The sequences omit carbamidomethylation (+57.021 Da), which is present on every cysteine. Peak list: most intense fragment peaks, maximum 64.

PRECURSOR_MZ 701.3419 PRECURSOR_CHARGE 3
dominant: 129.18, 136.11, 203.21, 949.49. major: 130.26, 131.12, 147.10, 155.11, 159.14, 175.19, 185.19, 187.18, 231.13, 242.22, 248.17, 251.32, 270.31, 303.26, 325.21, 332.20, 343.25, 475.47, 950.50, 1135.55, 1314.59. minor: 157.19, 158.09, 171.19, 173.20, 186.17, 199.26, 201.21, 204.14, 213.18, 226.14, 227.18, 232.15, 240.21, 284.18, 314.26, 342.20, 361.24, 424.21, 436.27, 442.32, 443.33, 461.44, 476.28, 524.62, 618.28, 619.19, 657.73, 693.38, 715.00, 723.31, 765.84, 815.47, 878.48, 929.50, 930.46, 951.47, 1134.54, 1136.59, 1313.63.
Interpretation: SATTVMVVSGGYPEDFEKGK
Match probability: 0.90
Elemental formula: C92H144N22O32S
Bonds covered: 8 of 19
Fragment assignments: 129.18 y1-H2O, 131.12 a2, 136.11 imm(Y), 147.10 y1, 159.14 b2, 314.26 y3-H2O, 332.20 y3, 343.25 b4-H2O, 361.24 b4, 442.32 b5-H2O, 461.44 y4, 475.47 y8 2+, 657.73 y12 2+, 723.31 y6, 949.49 y8, 950.50 y8 isotope, 1313.63 y12

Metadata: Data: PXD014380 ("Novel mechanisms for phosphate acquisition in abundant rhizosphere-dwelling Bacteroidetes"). The sample was taken from Flavobacterium sp. 316. Sample details: strain: DSM2064 (UW101); treatment: phosphate replete; dose: 1.4 mM KH2PO4; medium: Minimal A medium with glucose. Proteolysis: trypsin. The instrument in this experiment was Orbitrap Fusion ETD. MS2 resolution: low (0.5 m/z tolerance).